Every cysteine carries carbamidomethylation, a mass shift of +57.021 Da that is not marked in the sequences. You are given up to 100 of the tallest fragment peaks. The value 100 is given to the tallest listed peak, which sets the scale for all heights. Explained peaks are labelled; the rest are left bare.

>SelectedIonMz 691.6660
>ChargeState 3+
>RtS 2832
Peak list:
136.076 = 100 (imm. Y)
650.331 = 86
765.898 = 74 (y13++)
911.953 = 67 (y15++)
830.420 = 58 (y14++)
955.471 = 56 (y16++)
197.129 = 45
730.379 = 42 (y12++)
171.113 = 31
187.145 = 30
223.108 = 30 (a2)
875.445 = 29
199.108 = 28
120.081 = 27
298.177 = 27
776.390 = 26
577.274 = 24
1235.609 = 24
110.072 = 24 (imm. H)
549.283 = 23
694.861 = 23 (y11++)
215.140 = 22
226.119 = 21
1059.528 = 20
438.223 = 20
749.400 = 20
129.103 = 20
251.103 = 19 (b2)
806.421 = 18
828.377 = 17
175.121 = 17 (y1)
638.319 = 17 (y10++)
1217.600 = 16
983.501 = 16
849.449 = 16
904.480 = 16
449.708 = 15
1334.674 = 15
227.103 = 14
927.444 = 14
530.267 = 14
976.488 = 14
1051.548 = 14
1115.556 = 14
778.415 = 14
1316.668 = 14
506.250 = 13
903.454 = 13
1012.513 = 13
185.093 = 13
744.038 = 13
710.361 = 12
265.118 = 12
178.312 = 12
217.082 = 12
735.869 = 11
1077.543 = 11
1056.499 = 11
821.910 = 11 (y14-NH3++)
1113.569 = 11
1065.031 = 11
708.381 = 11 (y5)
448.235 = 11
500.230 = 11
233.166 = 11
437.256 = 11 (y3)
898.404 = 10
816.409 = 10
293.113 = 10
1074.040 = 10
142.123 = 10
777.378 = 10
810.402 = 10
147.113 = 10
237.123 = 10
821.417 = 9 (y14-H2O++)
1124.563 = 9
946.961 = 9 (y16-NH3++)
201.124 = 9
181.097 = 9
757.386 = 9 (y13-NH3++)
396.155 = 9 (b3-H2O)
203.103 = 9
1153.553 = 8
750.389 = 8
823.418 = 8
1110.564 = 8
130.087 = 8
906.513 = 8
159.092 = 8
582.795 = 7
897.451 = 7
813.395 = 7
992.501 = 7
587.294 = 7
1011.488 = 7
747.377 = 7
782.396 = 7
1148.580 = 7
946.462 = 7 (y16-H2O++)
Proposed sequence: YSYEAALMALHDRDVYR, probability 99%
Mods: none; Monoisotopic mass: 2071.9786 Da; Intensity explained: 33%; Precursor neutral mass: 2071.976 Da

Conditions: Proteolysis was carried out with trypsin. These are HCD spectra acquired on Orbitrap Fusion Lumos.